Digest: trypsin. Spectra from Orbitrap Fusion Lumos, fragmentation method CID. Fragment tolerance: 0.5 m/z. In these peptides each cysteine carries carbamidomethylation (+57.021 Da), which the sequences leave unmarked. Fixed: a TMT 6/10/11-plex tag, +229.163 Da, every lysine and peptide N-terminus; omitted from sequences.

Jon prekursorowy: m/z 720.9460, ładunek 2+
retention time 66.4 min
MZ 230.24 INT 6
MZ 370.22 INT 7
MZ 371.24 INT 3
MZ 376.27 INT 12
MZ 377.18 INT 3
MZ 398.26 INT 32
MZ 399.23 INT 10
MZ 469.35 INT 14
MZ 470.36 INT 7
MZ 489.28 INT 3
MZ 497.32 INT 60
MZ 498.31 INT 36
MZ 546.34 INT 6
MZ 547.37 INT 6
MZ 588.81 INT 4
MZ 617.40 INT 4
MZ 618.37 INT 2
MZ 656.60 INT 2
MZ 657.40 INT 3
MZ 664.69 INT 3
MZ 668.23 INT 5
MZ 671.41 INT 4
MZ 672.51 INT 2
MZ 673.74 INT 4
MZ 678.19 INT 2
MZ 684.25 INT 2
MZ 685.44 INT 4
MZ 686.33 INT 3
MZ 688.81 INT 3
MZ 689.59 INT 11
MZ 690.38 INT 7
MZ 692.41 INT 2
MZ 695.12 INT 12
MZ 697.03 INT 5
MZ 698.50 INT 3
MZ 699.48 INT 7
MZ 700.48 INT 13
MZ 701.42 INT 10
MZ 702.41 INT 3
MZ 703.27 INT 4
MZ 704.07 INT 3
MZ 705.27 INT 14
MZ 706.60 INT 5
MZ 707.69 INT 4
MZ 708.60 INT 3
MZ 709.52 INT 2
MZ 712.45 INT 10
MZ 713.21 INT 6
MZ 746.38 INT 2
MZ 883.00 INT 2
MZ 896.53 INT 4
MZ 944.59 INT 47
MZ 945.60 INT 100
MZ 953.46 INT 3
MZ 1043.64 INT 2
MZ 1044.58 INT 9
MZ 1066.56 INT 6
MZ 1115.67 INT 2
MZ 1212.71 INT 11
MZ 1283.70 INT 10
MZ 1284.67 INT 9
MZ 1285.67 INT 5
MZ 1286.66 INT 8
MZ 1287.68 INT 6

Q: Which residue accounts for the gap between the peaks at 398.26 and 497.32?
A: The gap comes to 99.06. The residue that fits is valine (V), residue mass 99.07.

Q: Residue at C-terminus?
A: K, that is, lysine.

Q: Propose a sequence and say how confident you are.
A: PAVPETAGIK, 0.99

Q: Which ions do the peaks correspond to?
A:
  370.22 a2
  376.27 y1
  377.18 y1 M+1
  398.26 b2
  399.23 b2 M+1
  469.35 a3
  489.28 y2
  497.32 b3
  546.34 y3
  617.40 y4
  618.37 y4 M+1
  700.48 y5-H2O
  705.27 b5-H2O
  944.59 y7
  1043.64 y8

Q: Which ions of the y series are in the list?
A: y1, y2, y3, y4, y7 and y8.

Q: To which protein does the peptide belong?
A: DNA methyltransferase 1-associated protein 1 (DMAP1, Q9NPF5), residues 302 to 311.

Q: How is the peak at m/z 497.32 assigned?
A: The annotation at m/z 497.32 is b3, which stands for the first 3 residues (PAV), charge 1+.

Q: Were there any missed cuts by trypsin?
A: Zero.